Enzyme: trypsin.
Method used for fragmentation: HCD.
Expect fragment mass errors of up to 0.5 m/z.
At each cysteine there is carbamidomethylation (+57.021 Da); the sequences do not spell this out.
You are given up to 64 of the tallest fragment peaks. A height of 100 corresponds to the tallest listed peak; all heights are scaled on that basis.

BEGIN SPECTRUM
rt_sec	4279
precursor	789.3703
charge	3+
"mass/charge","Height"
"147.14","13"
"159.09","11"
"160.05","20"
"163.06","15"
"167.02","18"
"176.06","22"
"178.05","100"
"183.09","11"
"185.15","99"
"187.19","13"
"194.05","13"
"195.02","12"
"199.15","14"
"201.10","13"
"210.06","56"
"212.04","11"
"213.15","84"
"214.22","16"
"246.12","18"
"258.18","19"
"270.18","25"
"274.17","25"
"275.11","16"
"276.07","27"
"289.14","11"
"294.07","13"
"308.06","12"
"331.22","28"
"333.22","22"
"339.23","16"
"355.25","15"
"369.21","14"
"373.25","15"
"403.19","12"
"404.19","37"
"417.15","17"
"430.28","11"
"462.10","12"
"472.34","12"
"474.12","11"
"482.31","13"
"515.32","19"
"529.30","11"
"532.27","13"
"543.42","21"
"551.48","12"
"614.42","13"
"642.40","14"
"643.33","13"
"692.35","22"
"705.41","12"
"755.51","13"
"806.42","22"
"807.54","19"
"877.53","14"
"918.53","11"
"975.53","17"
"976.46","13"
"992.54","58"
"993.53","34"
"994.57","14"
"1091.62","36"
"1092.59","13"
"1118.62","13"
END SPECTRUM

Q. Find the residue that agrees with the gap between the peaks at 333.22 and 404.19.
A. The gap is 70.97, which matches alanine (A), residue mass 71.04.

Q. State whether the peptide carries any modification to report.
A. Yes, this peptide has oxidation on M11.

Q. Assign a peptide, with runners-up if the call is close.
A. VLVGLCIVNCM(ox)VDANCQAGEK
Match confidence: 99%

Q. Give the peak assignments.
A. y1 147.14, y2 276.07, y3 333.22, y4 404.19, y5 532.27, y6 692.35, y8 877.53, y9 992.54, y10 1091.62, b2 213.15, b4 369.21, b5 482.31, b6 642.40, b7 755.51, y2-H2O 258.18, y5-NH3 515.32, a2 185.15, y7 or y14²⁺ 806.42, y9 iso1 993.53, y10 iso1 1092.59

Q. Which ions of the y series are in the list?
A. y1, y2, y3, y4, y5, y6, y8, y9 and y10.

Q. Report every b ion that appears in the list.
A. b2, b4, b5, b6 and b7.

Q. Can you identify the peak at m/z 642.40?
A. m/z 642.40, ion b6, the first 6 residues (VLVGLC), charge 1+.